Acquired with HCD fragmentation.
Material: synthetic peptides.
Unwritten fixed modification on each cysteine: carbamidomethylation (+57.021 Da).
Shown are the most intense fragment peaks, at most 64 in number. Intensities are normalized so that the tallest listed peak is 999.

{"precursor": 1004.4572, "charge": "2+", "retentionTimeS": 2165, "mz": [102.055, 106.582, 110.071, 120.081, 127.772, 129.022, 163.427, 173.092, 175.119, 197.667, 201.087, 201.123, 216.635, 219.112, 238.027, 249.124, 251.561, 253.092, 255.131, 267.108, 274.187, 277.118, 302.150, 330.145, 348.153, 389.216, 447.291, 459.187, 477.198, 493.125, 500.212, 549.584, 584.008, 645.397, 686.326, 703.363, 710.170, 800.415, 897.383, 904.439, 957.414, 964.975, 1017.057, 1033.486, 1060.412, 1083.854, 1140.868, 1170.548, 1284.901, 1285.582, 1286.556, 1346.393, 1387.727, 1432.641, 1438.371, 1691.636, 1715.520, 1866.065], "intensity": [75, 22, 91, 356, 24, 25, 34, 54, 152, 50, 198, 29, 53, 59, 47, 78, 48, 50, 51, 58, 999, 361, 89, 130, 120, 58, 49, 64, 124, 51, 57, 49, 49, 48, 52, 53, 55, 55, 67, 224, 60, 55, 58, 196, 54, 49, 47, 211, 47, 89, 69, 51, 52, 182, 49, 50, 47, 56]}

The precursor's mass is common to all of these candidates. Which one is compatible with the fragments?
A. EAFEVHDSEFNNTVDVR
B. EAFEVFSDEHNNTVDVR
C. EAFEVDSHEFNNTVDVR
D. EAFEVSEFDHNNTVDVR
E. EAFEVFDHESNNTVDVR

Candidate E.

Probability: 99%
Identified fragments: a1 102.055, imm H 110.071, imm F 120.081, a2 173.092, y1 175.119, b2 201.087, int TV 201.123, int AF 219.112, int FE-28 249.124, int DH 253.092, int HE 267.108, y2 274.187, int FE 277.118, b3-18 330.145, b3 348.153, y3 389.216, b4-18 459.187, b4 477.198, y6 703.363, y8 904.439, b8-18 957.414, y9 1033.486, y10 1170.548, y11 1285.582, y12 1432.641